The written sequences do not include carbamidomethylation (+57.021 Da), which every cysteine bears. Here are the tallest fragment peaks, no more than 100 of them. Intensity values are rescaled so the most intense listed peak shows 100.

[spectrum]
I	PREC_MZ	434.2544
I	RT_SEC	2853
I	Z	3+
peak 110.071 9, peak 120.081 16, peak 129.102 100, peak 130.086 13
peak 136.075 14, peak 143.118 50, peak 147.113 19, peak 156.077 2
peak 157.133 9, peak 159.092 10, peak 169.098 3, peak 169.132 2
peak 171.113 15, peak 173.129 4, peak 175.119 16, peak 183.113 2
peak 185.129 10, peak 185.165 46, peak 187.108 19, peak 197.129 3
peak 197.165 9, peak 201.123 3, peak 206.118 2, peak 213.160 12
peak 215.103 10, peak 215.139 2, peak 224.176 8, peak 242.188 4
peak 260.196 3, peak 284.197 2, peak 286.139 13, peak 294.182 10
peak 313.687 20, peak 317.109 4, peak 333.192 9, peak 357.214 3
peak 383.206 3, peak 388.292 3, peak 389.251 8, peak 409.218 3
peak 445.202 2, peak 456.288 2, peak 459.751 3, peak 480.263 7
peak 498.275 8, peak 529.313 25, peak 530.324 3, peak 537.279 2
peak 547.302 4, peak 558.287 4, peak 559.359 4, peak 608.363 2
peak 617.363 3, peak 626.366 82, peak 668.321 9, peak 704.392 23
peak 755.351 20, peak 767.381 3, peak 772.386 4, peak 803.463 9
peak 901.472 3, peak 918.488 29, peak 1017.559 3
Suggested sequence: VLAVDVSNDKIK (near certain)
PTMs: none; Elemental formula: C57H101N15O19; Precursor error: +1.2 ppm; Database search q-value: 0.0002; From protein: NAD-dependent epimerase/dehydratase domain-containing protein (A0A3Q7H001); Taxon: Solanum lycopersicum; Neutral mass: 1299.741 Da; Residues whose order the peaks leave open: V1-L2, N8-D9
Peak identities:
y1-H2O 129.10
a2 185.17
y8 918.49
y6 704.39
y1 147.11
y1-NH3 130.09
internal AVD 286.14
b2 213.16
y7 803.46
internal SND 317.11
y2-H2O 242.19
y8-NH3 901.47
y3 388.29
y8++ 459.75
internal DKI 357.21
y5 617.36
y9 1017.56
y2 260.20
internal SNDK 445.20
b3 284.20

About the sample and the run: In terms of species, the sample is from Solanum lycopersicum. The sample: strain: Micro-Tom; material: stamens from 10 mm floral buds. Digestion: trypsin. Data acquired on Q Exactive.